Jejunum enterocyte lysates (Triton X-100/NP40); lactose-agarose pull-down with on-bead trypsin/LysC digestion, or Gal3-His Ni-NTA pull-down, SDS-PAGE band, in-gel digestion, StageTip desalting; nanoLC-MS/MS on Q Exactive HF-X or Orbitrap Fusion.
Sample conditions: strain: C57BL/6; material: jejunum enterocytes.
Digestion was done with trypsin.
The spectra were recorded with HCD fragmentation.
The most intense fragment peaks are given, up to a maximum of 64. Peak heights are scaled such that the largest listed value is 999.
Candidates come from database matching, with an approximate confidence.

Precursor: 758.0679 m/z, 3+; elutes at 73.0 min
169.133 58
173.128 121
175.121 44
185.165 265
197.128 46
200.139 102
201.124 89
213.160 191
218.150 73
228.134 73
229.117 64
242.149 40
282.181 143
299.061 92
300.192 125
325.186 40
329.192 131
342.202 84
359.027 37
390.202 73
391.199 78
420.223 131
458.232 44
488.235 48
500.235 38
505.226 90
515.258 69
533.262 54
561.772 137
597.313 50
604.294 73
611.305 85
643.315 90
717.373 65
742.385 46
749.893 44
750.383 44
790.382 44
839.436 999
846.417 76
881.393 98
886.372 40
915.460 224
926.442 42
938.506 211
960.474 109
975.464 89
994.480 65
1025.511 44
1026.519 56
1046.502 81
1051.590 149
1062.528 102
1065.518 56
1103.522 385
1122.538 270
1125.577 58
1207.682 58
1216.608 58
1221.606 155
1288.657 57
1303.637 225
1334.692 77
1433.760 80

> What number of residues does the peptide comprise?
22 amino acid residues.

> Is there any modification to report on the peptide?
Yes (carbamidomethylation on C8).

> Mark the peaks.
175.121	y1 +R
329.192	y3 +PG
458.232	y4 +E
515.258	y5 +G
643.315	y6 +Q
742.385	y7 +V
839.436	y8 +P
420.223	y8(2+)
938.506	y9 +V
1051.590	y10 +L
1207.682	y12 +GV
881.393	b8
994.480	b9 +I
1065.518	b10 +A
533.262	b10(2+)
1122.538	b11 +G
561.772	b11(2+)
1221.606	b12 +V
611.305	b12(2+)
1334.692	b13 +L
1433.760	b14 +V
169.133	int(VP-CO)
185.165	int(VL-CO)
197.128	int(VP)
200.139	int(VQ-CO)
213.160	int(VL)
228.134	int(VQ)
242.149	int(IAG)
325.186	int(PVQ)
391.199	int(YLGG)

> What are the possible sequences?
RYLGGSSC(+57.02)IAGVLVPVQGEPGR
Estimated confidence: 99%

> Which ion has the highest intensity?
It is y8 at m/z 839.436: the last 8 residues (PVQGEPGR), charge 1+.